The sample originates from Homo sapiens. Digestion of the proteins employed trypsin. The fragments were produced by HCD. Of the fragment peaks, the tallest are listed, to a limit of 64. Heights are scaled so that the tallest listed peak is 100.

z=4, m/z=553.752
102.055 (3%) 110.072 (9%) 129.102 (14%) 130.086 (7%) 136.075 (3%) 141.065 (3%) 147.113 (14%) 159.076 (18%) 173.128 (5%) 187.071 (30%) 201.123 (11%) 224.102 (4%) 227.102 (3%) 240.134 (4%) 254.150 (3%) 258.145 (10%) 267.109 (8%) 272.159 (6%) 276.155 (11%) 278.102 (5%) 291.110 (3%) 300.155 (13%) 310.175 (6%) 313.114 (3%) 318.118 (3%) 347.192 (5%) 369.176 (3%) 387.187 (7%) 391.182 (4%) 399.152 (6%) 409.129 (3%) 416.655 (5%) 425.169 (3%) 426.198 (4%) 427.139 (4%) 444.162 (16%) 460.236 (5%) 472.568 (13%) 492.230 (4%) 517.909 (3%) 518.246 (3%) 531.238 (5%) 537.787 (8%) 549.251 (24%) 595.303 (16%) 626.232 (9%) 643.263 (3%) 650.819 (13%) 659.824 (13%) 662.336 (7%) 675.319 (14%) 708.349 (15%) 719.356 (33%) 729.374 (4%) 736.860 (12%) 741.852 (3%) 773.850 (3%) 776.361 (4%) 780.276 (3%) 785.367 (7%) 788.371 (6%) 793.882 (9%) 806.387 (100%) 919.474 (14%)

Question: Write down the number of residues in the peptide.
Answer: Residue count: 19.

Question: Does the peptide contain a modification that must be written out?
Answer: Yes. Modification(s): carbamidomethylation on C3 and carbamidomethylation on C15.

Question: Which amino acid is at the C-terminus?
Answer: Residue: lysine (K).

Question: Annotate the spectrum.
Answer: 102.055: Imm-E | 110.072: Imm-H | 129.102: y1-H2O | 130.086: y1-NH3 | 147.113: y1 | 258.145: y2-H2O | 267.109: b2 | 276.155: y2 | 278.102: b4++ | 347.192: y3 | 399.152: b7++ | 409.129: b3-H2O | 427.139: b3 | 472.568: y12+++ | 537.787: y9++ | 549.251: prec-H2O++++ | 595.303: y10++ | 626.232: b5 | 650.819: y11-H2O++ | 659.824: y11++ | 708.349: y12++ | 736.860: y13++ | 780.276: b7-NH3 | 785.367: y14-NH3++ | 793.882: y14++

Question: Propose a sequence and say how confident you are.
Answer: HEC(+57.02)QANGPEDLNRAC(+57.02)IAEK, 99%

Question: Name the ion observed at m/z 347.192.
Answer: m/z 347.192: y3, the last 3 residues (AEK), charge 1+.

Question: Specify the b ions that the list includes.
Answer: b2, b3, b4, b5 and b7.